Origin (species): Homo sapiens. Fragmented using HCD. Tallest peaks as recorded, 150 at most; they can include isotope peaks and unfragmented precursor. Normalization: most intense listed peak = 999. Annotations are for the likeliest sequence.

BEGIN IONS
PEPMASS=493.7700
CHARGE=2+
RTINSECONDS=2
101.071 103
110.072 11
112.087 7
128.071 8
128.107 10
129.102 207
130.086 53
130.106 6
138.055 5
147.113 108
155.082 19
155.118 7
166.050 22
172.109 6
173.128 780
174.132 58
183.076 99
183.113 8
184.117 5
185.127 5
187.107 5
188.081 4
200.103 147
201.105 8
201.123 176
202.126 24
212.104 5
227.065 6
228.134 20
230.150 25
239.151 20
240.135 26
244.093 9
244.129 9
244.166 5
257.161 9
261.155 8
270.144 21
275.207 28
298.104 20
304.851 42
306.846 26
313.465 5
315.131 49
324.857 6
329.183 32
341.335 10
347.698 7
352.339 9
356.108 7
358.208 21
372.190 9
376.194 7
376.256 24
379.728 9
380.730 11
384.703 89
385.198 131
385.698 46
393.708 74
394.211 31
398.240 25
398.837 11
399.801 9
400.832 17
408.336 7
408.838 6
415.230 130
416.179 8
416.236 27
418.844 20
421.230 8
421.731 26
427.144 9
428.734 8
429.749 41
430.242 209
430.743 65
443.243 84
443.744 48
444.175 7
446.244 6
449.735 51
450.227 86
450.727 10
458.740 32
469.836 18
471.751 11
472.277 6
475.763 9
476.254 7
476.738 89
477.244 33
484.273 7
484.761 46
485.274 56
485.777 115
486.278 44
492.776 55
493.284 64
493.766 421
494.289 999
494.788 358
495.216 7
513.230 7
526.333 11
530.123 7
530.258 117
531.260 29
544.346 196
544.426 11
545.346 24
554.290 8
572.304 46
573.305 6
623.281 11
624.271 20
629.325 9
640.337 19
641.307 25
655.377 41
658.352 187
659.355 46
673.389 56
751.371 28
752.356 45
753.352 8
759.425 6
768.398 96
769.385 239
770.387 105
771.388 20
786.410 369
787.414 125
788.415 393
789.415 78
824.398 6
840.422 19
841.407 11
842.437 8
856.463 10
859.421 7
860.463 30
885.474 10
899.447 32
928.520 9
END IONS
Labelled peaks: y1 = 147.11, y2 = 261.16, y3 = 358.21, y4 = 415.23, y5 = 530.26, y6 = 658.35, y7 = 786.41, y7(2+) = 393.71, y8 = 885.47, y8(2+) = 443.24, b2 = 201.12, b3 = 329.18, b5 = 572.30, b6 = 629.33, b8 = 840.42, y1-18 = 129.10, y1-17 = 130.09, y2-17 = 244.13, y5-17 = 513.23, y6-18 = 640.34, y7-18 = 768.40, y7-17 = 769.39, y7-18(2+) = 384.70, y7-17(2+) = 385.20, b2-18 = 183.11, b5-18 = 554.29, a2 = 173.13, parent-18(2+) = 484.76, parent(2+) = 493.77, internal GP = 155.08, internal PN = 212.10, internal VQ = 228.13, internal QK = 257.16, internal QKD = 372.19, imm(Q) = 101.07, y1-18 M+1 = 130.11, a2 M+1 = 174.13, b2 M+1 = 202.13, y7-17(2+) M+1 = 385.70, y7(2+) M+1 = 394.21, y4 M+1 = 416.24, y8(2+) M+1 = 443.74, y5 M+1 = 531.26, b5 M+1 = 573.31, y6 M+1 = 659.36, y7-17 M+1 = 770.39, y7-17 M+2 = 771.39, y7 M+1 = 787.41
Sequences that fit:
1. TVQKDGPNK: almost certain
Precursor mass error: +6.3 ppm; Matched intensity: 49%; Taxon: Homo sapiens; Order not fixed by the main ion series: none